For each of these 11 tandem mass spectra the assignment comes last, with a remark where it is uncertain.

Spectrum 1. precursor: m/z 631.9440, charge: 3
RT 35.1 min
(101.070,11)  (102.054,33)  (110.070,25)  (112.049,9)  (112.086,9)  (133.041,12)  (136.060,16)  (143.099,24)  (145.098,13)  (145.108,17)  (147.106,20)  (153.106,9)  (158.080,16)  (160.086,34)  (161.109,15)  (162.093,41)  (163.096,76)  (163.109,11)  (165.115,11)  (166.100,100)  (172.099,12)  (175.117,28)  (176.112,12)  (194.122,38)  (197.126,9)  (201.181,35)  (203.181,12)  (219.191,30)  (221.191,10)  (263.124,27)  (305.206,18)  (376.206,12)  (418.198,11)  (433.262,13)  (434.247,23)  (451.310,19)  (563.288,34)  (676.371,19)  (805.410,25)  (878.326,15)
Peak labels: 563.29 b2, 102.05 immonium E, 175.12 y1, 805.41 b4, 434.25 b1, 676.37 b3, 305.21 intact tag, 878.33 y8-H3PO4, 133.04 immonium C(cam), 418.20 y4-H3PO4, 112.09 immonium R-NH3
Rank 1: [iTRAQ8plex]-EELEIGC[Carbamidomethyl]NES[Phospho]SSR
Probability: 40%
Other possibilities: [iTRAQ8plex]-EELEIGC[Carbamidomethyl]NESSS[Phospho]R (prob. 30%); [iTRAQ8plex]-EELEIGC[Carbamidomethyl]NESS[Phospho]SR (prob. 25%)
Source protein: Uncharacterized protein (Dmel\CG2871, Q9W4G9); Species: Drosophila melanogaster

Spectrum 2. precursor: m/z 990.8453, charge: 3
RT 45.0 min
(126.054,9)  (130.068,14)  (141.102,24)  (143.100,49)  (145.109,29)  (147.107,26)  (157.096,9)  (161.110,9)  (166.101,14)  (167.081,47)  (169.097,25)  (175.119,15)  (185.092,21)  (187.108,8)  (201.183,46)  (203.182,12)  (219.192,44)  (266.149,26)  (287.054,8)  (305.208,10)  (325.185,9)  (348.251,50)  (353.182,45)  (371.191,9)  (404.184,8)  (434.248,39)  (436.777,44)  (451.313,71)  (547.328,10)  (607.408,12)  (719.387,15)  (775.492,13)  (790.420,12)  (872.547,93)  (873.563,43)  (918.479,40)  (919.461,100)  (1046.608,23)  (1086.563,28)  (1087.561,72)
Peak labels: 872.55 y6, 451.31 y1, 353.18 int(SPPA), 436.78 y6(2+), 918.48 b6, 434.25 b1, 1086.56 b8, 266.15 int(PAP), 1046.61 y8, 775.49 y5, 607.41 y3, 305.21 intact tag, 547.33 b2, 371.19 int(VSSP), 325.19 int(PAGV)
Rank 1: [iTRAQ8plex]-ELGNAEPAPS[Phospho]VSSTTVSSPPAGVK[iTRAQ8plex]
Probability: 30%
Other possibilities: [iTRAQ8plex]-ELGNAEPAPSVS[Phospho]STTVSSPPAGVK[iTRAQ8plex] (prob. 20%); [iTRAQ8plex]-ELGNAEPAPSVSS[Phospho]TTVSSPPAGVK[iTRAQ8plex] (prob. 15%); [iTRAQ8plex]-ELGNAEPAPSVSSTT[Phospho]VSSPPAGVK[iTRAQ8plex] (prob. 15%)

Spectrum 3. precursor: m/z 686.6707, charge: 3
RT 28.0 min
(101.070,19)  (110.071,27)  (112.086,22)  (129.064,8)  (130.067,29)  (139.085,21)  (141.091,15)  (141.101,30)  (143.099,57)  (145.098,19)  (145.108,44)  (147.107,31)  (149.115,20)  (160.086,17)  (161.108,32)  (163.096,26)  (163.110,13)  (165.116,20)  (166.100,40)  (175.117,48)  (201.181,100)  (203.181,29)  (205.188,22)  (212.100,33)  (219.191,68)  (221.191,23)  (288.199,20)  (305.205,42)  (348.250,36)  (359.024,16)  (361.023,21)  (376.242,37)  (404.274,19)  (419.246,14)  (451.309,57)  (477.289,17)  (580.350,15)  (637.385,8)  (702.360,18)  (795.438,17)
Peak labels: 376.24 b1, 348.25 a1, 477.29 b2, 795.44 y5, 580.35 y2
Rank 1: [iTRAQ8plex]-ATSSS[Phospho]PNFSSGAEK[iTRAQ8plex]
Probability: 50%
Other possibilities: [iTRAQ8plex]-ATSS[Phospho]SPNFSSGAEK[iTRAQ8plex] (prob. 20%); [iTRAQ8plex]-ATS[Phospho]SSPNFSSGAEK[iTRAQ8plex] (prob. 10%); [iTRAQ8plex]-ATSSSPNFS[Phospho]SGAEK[iTRAQ8plex] (prob. 5%)

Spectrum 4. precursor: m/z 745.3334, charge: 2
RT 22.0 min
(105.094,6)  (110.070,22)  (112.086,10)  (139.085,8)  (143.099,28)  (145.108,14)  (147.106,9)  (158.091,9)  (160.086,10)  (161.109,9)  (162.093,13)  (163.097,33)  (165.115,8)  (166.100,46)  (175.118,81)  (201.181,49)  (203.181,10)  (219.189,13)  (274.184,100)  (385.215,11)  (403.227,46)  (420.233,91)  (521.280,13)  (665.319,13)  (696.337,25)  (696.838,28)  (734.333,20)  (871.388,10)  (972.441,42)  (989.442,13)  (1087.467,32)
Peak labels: 274.18 y2, 420.23 b1, 175.12 y1, 403.23 y3, 972.44 y8-H3PO4, 696.84 p-H3PO4(2+) M+1, 696.34 p-H3PO4(2+), 110.07 immonium H, 734.33 y6-H3PO4, 989.44 b6-H3PO4, 521.28 b2, 665.32 y5, 385.22 y3-H2O, 112.09 immonium R-NH3, 871.39 y7-H3PO4, 158.09 y1-NH3
Rank 1: [iTRAQ8plex]-DTHS[Phospho]FDEVR
Probability: 99%
Source protein: Protein encore (enc, Q8MSX1); Species: Drosophila melanogaster; Stretches of unproven order: H3-S4, F5-D6

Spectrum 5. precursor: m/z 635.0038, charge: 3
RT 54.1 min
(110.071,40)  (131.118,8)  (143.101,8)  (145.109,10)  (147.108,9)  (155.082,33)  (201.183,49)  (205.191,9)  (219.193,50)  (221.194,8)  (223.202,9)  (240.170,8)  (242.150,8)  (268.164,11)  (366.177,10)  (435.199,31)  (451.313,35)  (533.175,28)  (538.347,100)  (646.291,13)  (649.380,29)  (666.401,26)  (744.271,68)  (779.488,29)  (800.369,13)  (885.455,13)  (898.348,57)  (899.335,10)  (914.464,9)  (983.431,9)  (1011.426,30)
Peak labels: 538.35 y2, 744.27 b6, 898.35 b8, 110.07 immonium H, 451.31 y1, 155.08 int(PG), 435.20 b4-H3PO4, 1011.43 b9, 649.38 y3-NH3, 779.49 y4, 533.18 b4, 666.40 y3, 800.37 b8-H3PO4, 646.29 b6-H3PO4, 268.16 int(PGL), 366.18 b3, 983.43 a9, 242.15 int(LQ)
Rank 1: [Acetyl]-SVHS[Phospho]PNPGLILQSK[iTRAQ8plex]
Probability: 95%
Source protein: Nedd8-activating enzyme E1 catalytic subunit (Uba3, Q9V6U8); Species: Drosophila melanogaster; Stretches of unproven order: S1-H3, P5-N6, P7-G8

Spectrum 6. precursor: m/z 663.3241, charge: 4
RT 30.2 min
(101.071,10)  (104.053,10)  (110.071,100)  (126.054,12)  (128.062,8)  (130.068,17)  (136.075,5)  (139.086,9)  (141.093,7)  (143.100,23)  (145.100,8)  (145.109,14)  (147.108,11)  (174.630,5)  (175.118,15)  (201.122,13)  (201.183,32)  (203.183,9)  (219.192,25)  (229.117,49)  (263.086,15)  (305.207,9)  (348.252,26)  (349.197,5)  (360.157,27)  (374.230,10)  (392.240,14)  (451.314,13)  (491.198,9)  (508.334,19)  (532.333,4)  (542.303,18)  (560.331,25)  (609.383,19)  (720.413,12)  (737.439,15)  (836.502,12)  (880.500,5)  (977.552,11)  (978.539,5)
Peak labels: 110.07 immonium H, 560.33 b3, 542.30 y5, 175.12 y1, 392.24 b1, 977.55 y9, 101.07 immonium Q, 349.20 b4(2+), 136.08 immonium Y, 880.50 y8, 532.33 a3
Rank 1: [iTRAQ8plex]-SPAHS[Phospho]PNYGGPHSPPLQPGVNR
Probability: 40%
Other possibilities: [iTRAQ8plex]-SPAHSPNYGGPHS[Phospho]PPLQPGVNR (prob. 30%); [iTRAQ8plex]-SPAHSPNY[Phospho]GGPHSPPLQPGVNR (prob. 20%)
Source protein: Uncharacterized protein, isoform C (Dmel\CG8547, Q0E980); Species: Drosophila melanogaster

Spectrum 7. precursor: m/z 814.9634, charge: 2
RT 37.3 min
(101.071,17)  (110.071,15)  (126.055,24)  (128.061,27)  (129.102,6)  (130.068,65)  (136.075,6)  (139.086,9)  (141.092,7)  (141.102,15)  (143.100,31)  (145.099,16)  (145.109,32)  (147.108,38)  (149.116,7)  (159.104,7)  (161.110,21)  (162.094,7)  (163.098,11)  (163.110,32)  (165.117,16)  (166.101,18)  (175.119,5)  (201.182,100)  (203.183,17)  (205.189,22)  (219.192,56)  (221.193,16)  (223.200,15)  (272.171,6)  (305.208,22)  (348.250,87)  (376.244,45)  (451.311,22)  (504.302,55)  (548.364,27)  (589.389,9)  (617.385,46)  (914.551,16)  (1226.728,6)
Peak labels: 348.25 a1, 504.30 b2, 617.39 b3, 376.24 b1, 548.36 y2, 451.31 y1, 305.21 intact tag, 101.07 immonium Q, 914.55 b6, 589.39 a3
Rank 1: [iTRAQ8plex]-AQLPTVS[Phospho]PK[iTRAQ8plex]
Probability: 75%
Other possibilities: [iTRAQ8plex]-AQLPT[Phospho]VSPK[iTRAQ8plex] (prob. 25%)
Source protein: LD44824p (vlc, Q7K1T1); Species: Drosophila melanogaster

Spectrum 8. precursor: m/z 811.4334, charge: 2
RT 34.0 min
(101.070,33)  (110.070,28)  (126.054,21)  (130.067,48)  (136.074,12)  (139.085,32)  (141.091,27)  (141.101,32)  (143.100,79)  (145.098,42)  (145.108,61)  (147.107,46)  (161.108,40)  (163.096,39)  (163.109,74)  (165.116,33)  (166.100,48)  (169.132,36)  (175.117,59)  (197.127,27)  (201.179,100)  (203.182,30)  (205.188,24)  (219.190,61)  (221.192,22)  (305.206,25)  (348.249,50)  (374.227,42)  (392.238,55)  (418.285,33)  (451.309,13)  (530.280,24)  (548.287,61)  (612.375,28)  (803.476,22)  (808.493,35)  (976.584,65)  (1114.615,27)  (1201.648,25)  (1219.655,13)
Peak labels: 976.58 y10, 548.29 b3-H3PO4, 175.12 y1, 392.24 b1, 808.49 y8, 612.38 y6
Rank 1: [iTRAQ8plex]-SSS[Phospho]PAPVPVAVAR
Probability: 80%
Other possibilities: [iTRAQ8plex]-SS[Phospho]SPAPVPVAVAR (prob. 5%)
Source protein: Acinus, isoform A (Acn, Q9VJ12); Species: Drosophila melanogaster

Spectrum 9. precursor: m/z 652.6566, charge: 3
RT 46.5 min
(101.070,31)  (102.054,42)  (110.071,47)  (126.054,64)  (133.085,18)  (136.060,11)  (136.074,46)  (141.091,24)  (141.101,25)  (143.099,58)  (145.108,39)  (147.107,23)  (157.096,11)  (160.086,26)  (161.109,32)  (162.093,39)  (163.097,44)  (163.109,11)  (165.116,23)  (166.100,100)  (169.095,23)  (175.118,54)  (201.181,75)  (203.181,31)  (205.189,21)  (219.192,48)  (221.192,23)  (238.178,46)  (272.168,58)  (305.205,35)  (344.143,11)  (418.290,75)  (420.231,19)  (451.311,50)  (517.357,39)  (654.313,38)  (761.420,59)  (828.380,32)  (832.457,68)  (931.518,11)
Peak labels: 418.29 b1, 832.46 b5, 761.42 b4, 272.17 y2, 175.12 y1, 102.05 immonium E, 517.36 b2, 654.31 y6-H3PO4, 305.21 intact tag, 828.38 y8-H3PO4, 931.52 b6
Rank 1: [iTRAQ8plex]-IVEDAVVSSPSES[Phospho]PR
Probability: 85%
Other possibilities: [iTRAQ8plex]-IVEDAVVSSPS[Phospho]ESPR (prob. 10%)
Source protein: Muscle-specific protein 300 kDa (Msp300, M9MRD1); Species: Drosophila melanogaster; Stretches of unproven order: E3-D4, V7-S13

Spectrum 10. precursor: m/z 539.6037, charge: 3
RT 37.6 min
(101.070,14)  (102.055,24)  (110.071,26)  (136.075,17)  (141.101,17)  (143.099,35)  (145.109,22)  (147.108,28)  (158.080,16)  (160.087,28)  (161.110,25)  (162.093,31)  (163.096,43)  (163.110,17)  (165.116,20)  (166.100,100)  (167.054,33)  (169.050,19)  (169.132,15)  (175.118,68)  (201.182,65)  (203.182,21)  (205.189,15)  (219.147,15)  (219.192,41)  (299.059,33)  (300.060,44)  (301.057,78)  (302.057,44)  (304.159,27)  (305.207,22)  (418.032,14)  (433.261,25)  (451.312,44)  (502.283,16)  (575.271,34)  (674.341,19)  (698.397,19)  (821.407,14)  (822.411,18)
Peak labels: 175.12 y1, 575.27 y5, 304.16 y2, 433.26 b1, 102.06 immonium E, 674.34 y6, 502.28 b2-H3PO4, 821.41 y7, 101.07 immonium Q
Rank 1: [iTRAQ8plex]-QS[Phospho]PVFVAAEER
Probability: 90%
Source protein: Eukaryotic translation initiation factor 2A (eIF2A, Q9VNX8); Species: Drosophila melanogaster; Stretches of unproven order: S2-V4, A7-E9

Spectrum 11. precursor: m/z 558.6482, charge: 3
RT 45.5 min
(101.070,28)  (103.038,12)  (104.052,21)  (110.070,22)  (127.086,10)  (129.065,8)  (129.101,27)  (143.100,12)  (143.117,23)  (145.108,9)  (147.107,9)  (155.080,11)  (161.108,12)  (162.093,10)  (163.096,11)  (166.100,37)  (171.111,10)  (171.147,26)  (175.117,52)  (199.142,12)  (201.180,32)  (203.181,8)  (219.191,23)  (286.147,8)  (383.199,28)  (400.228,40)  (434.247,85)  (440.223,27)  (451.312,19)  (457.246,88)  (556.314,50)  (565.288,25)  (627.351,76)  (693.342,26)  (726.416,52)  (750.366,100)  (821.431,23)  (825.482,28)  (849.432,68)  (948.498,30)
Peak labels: 750.37 b4, 457.25 y5, 434.25 b1, 627.35 y7, 849.43 b5, 726.42 y8, 175.12 y1, 556.31 y6, 400.23 y4, 948.50 b6, 825.48 y9, 101.07 immonium Q, 383.20 y4-NH3, 440.22 y5-NH3, 693.34 b3, 171.15 int(VV-CO), 565.29 b2, 143.12 int(VA-CO), 104.05 immonium M, 199.14 int(VV), 155.08 int(GP), 127.09 int(GP-CO), 171.11 int(VA), 129.07 int(GA), 286.15 y3-NH3
Rank 1: [iTRAQ8plex]-EMQGVVVAVGPGAR
Probability: 99%
Source protein: 10 kDa heat shock protein, mitochondrial (anon-WO0140519.48, Q9VFN5); Species: Drosophila melanogaster; Stretches of unproven order: P11-A13

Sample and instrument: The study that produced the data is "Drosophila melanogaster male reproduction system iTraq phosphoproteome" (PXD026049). Sample source (organism): Drosophila melanogaster. The study asks how Wolbachia (wMel) infection changes the phosphoproteome of the male reproductive system of Drosophila melanogaster, in relation to spermatogenesis. Male reproductive systems from Wolbachia-infected flies and uninfected (Wolbachia-free) flies were compared in three biological replicates each using iTRAQ labelling and phosphopeptide enrichment. Male reproductive systems (testis, accessory gland, ejaculatory duct and bulb) dissected; proteins extracted, digested, iTRAQ-labelled, phosphopeptides enriched with TiO2; LC-MS/MS on Q Exactive HF. Experimental condition: material: male reproductive system (testis, accessory gland, ejaculatory duct, ejaculatory bulb); extract: TiO2 phosphopeptide enrichment; mixed conditions: Wolbachia wMel-infected and uninfected males, 3 replicates each. The protease used was trypsin. Data were collected with HCD fragmentation on Q Exactive HF.